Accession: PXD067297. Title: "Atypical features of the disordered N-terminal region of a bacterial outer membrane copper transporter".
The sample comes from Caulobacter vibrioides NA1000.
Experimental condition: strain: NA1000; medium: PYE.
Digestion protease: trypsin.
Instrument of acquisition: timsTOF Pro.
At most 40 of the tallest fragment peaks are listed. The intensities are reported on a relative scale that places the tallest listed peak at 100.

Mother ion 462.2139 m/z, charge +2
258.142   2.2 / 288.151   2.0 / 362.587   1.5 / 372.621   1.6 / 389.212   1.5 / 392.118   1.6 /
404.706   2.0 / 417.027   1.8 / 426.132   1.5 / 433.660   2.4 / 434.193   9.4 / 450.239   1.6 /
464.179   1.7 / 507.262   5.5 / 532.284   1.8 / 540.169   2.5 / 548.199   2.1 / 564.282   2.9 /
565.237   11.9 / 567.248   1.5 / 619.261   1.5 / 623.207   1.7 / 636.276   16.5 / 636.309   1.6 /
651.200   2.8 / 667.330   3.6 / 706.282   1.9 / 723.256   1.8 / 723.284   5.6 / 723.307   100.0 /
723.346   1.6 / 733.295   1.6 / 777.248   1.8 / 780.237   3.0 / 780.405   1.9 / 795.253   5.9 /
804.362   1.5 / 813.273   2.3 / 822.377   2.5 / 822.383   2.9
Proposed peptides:
- TVSAMSGDR 0.99
Mods: none; Calculated monoisotopic mass: 922.4178 Da; Mass error: -5.0 ppm; Bond coverage: 5 of 8; Protein's organism: Caulobacter vibrioides
Fragment ions:
258.142   2.2 (int. VSA) / 288.151   2.0 (b(3)) / 362.587   1.5 (unassigned) / 372.621   1.6 (unassigned) / 389.212   1.5 (unassigned) / 392.118   1.6 (unassigned) /
404.706   2.0 (unassigned) / 417.027   1.8 (unassigned) / 426.132   1.5 (unassigned) / 433.660   2.4 (unassigned) / 434.193   9.4 (y(4)) / 450.239   1.6 (unassigned) /
464.179   1.7 (unassigned) / 507.262   5.5 (unassigned) / 532.284   1.8 (unassigned) / 540.169   2.5 (unassigned) / 548.199   2.1 (unassigned) / 564.282   2.9 (unassigned) /
565.237   11.9 (y(5)) / 567.248   1.5 (unassigned) / 619.261   1.5 (y(6)-17) / 623.207   1.7 (unassigned) / 636.276   16.5 (y(6)) / 636.309   1.6 (unassigned) /
651.200   2.8 (unassigned) / 667.330   3.6 (unassigned) / 706.282   1.9 (y(7)-17) / 723.256   1.8 (unassigned) / 723.284   5.6 (unassigned) / 723.307   100.0 (y(7)) /
723.346   1.6 (unassigned) / 733.295   1.6 (unassigned) / 777.248   1.8 (unassigned) / 780.237   3.0 (unassigned) / 780.405   1.9 (unassigned) / 795.253   5.9 (unassigned) /
804.362   1.5 (y(8)-18) / 813.273   2.3 (unassigned) / 822.377   2.5 (y(8)) / 822.383   2.9 (unassigned)